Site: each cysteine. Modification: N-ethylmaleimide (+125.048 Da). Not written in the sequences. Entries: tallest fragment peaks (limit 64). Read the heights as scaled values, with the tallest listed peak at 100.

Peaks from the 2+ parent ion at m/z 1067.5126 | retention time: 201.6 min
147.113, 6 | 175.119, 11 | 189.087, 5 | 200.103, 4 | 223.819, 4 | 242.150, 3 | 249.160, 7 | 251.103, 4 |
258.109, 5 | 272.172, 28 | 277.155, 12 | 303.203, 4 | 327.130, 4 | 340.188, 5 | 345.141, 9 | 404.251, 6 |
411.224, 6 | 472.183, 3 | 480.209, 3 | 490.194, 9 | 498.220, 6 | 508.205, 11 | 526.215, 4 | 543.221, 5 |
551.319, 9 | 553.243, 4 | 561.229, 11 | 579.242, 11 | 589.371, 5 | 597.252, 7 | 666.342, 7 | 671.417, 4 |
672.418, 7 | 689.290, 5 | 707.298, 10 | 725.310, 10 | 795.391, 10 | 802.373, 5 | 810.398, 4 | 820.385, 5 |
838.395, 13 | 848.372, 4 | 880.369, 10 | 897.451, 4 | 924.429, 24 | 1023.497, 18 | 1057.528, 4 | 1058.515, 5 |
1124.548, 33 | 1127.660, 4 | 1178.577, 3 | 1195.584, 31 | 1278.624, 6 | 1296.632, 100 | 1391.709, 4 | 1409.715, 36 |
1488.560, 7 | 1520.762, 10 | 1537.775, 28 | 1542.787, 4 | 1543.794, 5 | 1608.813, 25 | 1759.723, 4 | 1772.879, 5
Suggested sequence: TSSSYAQITATVEEDFTGVK
P(correct): 0.99
Alternatives: none close
Monoisotopic mass: 2133.0114 Da
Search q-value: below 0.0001
Protein match: TEP1-F (Tep4, M9PDR0)
Location: 340-359
Assignments: {"147.113": "y1", "189.087": "b2", "200.103": "int. AQ", "242.150": "int. QI", "251.103": "int. SY", "258.109": "b3-H2O", "303.203": "y3", "345.141": "b4-H2O", "404.251": "y4", "498.220": "a5", "508.205": "b5-H2O", "526.215": "b5", "551.319": "y5", "579.242": "b6-H2O", "597.252": "b6", "666.342": "y6", "707.298": "b7-H2O", "725.310": "b7", "795.391": "y7", "810.398": "a8", "820.385": "b8-H2O", "838.395": "b8", "924.429": "y8", "1023.497": "y9", "1058.515": "parent-H2O^2", "1124.548": "y10", "1195.584": "y11", "1278.624": "y12-H2O", "1296.632": "y12", "1391.709": "y13-H2O", "1409.715": "y13", "1520.762": "y14-NH3", "1537.775": "y14", "1608.813": "y15"}

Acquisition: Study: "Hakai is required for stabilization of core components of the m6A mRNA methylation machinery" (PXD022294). Species sampled: Drosophila melanogaster. The sample: strain: S2R+; material: cells; genotype: control knockdown (lacZ dsRNA). The peptides come from proteins digested with trypsin. Fragmentation was carried out by HCD, with Q Exactive Plus as the instrument.